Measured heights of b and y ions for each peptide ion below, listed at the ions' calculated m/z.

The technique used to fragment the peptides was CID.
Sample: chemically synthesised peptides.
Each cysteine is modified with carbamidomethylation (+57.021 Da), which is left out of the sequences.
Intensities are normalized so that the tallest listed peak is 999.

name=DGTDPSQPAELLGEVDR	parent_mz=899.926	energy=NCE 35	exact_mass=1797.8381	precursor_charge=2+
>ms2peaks
274.103,2 = b3
290.146,15 = y2
389.130,61 = b4
389.214,61 = y3
486.183,12 = b5
501.267,14 = y9^2+
518.257,19 = y4
573.215,33 = b6
575.278,192 = y5
657.338,9 = y12^2+
688.362,132 = y6
701.274,380 = b7
705.865,580 = y13^2+
763.378,91 = y14^2+
798.326,22 = b8
801.446,119 = y7
813.902,49 = y15^2+
842.413,72 = y16^2+
869.364,102 = b9
930.489,69 = y8
998.406,53 = b10
1001.526,18 = y9
1098.579,999 = y10
1111.490,43 = b11
1224.574,100 = b12
1226.638,79 = y11
1281.596,12 = b13
1313.670,26 = y12
1410.638,127 = b14
1410.722,127 = y13
1509.707,21 = b15
1525.749,14 = y14
1624.734,13 = b16
1626.797,1 = y15
$$$$

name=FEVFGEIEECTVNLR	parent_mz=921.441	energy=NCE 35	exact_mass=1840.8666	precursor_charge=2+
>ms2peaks
277.118,79 = b2
288.203,84 = y2
376.187,145 = b3
402.246,221 = y3
446.221,131 = y7^2+
501.314,147 = y4
523.255,118 = b4
567.285,81 = y9^2+
580.277,171 = b5
602.362,232 = y5
660.317,80 = y11^2+
709.319,263 = b6
733.851,285 = y12^2+
762.393,474 = y6
783.385,401 = y13^2+
822.403,348 = b7
891.435,999 = y7
951.446,157 = b8
1020.478,809 = y8
1080.488,933 = b9
1133.562,415 = y9
1240.519,235 = b10
1262.604,174 = y10
1319.626,419 = y11
1341.567,100 = b11
1440.635,190 = b12
1466.694,410 = y12
1554.678,73 = b13
1565.763,185 = y13
1667.762,151 = b14
1694.805,243 = y14
$$$$

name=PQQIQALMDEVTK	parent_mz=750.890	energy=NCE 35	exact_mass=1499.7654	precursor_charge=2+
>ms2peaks
226.119,208 = b2
248.160,71 = y2
347.229,73 = y3
354.177,559 = b3
467.261,377 = b4
476.271,321 = y4
574.305,25 = y10^2+
591.298,371 = y5
595.320,246 = b5
638.334,43 = y11^2+
666.357,248 = b6
702.364,84 = y12^2+
722.339,682 = y6
779.441,275 = b7
835.423,571 = y7
906.460,871 = y8
910.482,164 = b8
1025.508,351 = b9
1034.519,939 = y9
1147.603,745 = y10
1154.551,95 = b10
1253.620,135 = b11
1275.661,999 = y11
1354.667,65 = b12
1403.720,16 = y12
$$$$

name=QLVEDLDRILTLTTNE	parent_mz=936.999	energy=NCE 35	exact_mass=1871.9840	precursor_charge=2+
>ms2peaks
262.103,5 = y2
341.218,8 = b3
363.151,77 = y3
464.199,425 = y4
470.261,11 = b4
485.254,3 = b8^2+
577.283,95 = y5
585.288,14 = b5
588.317,14 = y10^2+
598.338,9 = b10^2+
648.862,18 = b11^2+
678.330,261 = y6
698.372,23 = b6
702.372,24 = y12^2+
705.404,38 = b12^2+
755.927,52 = b13^2+
791.415,121 = y7
806.451,100 = b14^2+
813.399,61 = b7
816.428,40 = y14^2+
863.473,126 = b15^2+
904.499,111 = y8
969.500,34 = b8
1060.600,23 = y9
1082.584,166 = b9
1175.627,25 = y10
1195.668,468 = b10
1288.711,14 = y11
1296.716,191 = b11
1403.738,15 = y12
1409.800,999 = b12
1510.848,167 = b13
1532.780,53 = y13
1611.895,33 = b14
1631.849,66 = y14
1744.933,1 = y15
$$$$

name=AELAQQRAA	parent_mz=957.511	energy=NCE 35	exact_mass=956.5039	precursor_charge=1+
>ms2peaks
314.171,9 = b3
317.193,3 = y3
385.208,17 = b4
445.252,9 = y4
513.267,54 = b5
573.310,26 = y5
641.325,39 = b6
644.347,25 = y6
757.432,999 = y7
797.426,317 = b7
868.464,119 = b8
886.474,192 = y8
$$$$

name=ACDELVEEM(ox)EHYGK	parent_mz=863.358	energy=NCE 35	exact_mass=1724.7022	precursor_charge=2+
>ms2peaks
347.102,66 = b3
367.198,169 = y3
455.192,17 = y7^2+
476.145,117 = b4
504.257,114 = y4
569.248,11 = y9^2+
589.229,145 = b5
625.790,24 = y10^2+
633.299,87 = y5
680.263,5 = b11^2+
688.297,172 = b6
690.311,96 = y11^2+
747.824,202 = y12^2+
780.334,216 = y6
790.306,39 = b13^2+
817.340,140 = b7
827.840,103 = y13^2+
909.377,320 = y7
946.382,54 = b8
1038.420,999 = y8
1093.418,35 = b9
1137.488,662 = y9
1222.460,49 = b10
1250.572,183 = y10
1359.519,212 = b11
1379.615,46 = y11
1494.642,104 = y12
1522.583,158 = b12
1579.604,36 = b13
$$$$

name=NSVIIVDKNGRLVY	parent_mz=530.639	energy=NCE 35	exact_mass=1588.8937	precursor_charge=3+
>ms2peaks
182.081,115 = y1
202.082,59 = b2
281.150,8 = y2
301.151,153 = b3
304.182,1 = y5^2+
361.203,15 = y6^2+
394.234,5 = y3
414.235,42 = b4
425.251,57 = y7^2+
435.258,20 = b8^2+
482.764,56 = y8^2+
492.280,22 = b9^2+
550.335,5 = y4
588.840,433 = y10^2+
598.841,6 = b11^2+
607.356,26 = y5
626.387,16 = b6
645.382,706 = y11^2+
655.383,21 = b12^2+
694.917,999 = y12^2+
704.917,756 = b13^2+
721.399,44 = y6
738.433,109 = y13^2+
741.414,6 = b7
849.494,5 = y7
869.509,5 = b8
964.521,3 = y8
1063.589,1 = y9
$$$$

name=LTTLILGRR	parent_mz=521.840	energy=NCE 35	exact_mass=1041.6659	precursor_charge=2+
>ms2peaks
175.119,577 = y1
215.139,203 = b2
251.166,40 = y4^2+
307.708,130 = y5^2+
316.187,114 = b3
331.220,35 = y2
364.250,190 = y6^2+
388.242,382 = y3
414.774,652 = y7^2+
429.271,306 = b4
465.298,916 = y8^2+
501.326,789 = y4
542.355,160 = b5
614.410,344 = y5
655.439,82 = b6
712.460,26 = b7
727.494,116 = y6
828.541,153 = y7
868.561,999 = b8
929.589,106 = y8
$$$$

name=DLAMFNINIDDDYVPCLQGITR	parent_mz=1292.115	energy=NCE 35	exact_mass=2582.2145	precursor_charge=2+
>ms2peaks
389.251,1 = y3
431.196,2 = b4
446.272,10 = y4
574.331,12 = y5
578.264,5 = b5
661.332,2 = y11^2+
687.415,8 = y6
692.307,4 = b6
776.359,1 = y13^2+
805.391,26 = b7
847.445,7 = y7
889.923,1 = y15^2+
919.434,7 = b8
944.498,999 = y8
946.465,15 = y16^2+
1003.486,1 = y17^2+
1032.518,38 = b9
1043.567,90 = y9
1142.541,12 = y19^2+
1147.545,8 = b10
1178.059,6 = y20^2+
1206.630,31 = y10
1234.601,2 = y21^2+
1262.572,11 = b11
1321.657,18 = y11
1377.599,12 = b12
1436.684,25 = y12
1540.662,45 = b13
1551.711,92 = y13
1639.731,335 = b14
1664.795,22 = y14
1736.784,3 = b15
1778.838,81 = y15
1891.922,12 = y16
1896.814,3 = b16
$$$$

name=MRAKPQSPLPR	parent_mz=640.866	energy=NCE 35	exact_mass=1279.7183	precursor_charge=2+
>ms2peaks
272.172,160 = y2
285.174,5 = y5^2+
288.149,226 = b2
349.203,19 = y6^2+
356.700,19 = b6^2+
359.186,86 = b3
385.256,28 = y3
400.216,16 = b7^2+
448.742,43 = b8^2+
461.777,30 = y8^2+
482.309,195 = y4
487.281,200 = b4
497.296,58 = y9^2+
505.284,89 = b9^2+
553.811,68 = b10^2+
569.341,170 = y5
575.346,167 = y10^2+
584.334,73 = b5
697.399,51 = y6
712.392,74 = b6
794.452,999 = y7
799.424,105 = b7
896.477,20 = b8
922.547,237 = y8
993.584,752 = y9
1009.561,487 = b9
1106.614,87 = b10
1149.685,14 = y10
$$$$